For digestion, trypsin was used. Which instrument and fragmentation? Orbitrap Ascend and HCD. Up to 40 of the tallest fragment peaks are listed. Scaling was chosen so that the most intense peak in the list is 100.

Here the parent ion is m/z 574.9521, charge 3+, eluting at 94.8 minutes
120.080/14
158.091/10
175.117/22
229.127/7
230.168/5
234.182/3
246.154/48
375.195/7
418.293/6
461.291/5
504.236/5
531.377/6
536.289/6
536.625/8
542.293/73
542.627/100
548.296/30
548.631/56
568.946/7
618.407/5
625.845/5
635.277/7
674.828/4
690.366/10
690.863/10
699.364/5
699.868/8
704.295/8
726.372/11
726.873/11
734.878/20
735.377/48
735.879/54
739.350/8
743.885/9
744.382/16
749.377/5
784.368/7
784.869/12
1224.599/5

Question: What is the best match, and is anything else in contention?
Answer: (tmtpro)-LLSFRS(ph)MEEAR (prob. 99%)

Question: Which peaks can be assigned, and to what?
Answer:
mz,ion
120.080,immonium F
158.091,y1-NH3
175.117,y1
229.127,y2-NH3
246.154,y2
375.195,y3
418.293,b1
461.291,b5^2
504.236,y4
531.377,b2
542.293,precursor-H3PO4^3
542.627,precursor-H3PO4^3 iso1
568.946,precursor-H2O^3
618.407,b3
625.845,b8-H3PO4^2
635.277,y5
674.828,b8^2
690.366,b9-H3PO4^2
690.863,b9-H3PO4^2 iso1
704.295,y6-H3PO4
739.350,b9^2

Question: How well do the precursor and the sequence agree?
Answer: Using the theoretical m/z of 574.9572, one obtains an error of -8.8 ppm.

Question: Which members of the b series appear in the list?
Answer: b1, b2, b3, b5, b8 and b9.

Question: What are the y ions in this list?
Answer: y1, y2, y3, y4 and y5.

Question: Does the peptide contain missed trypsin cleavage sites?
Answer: 1 missed, following R5.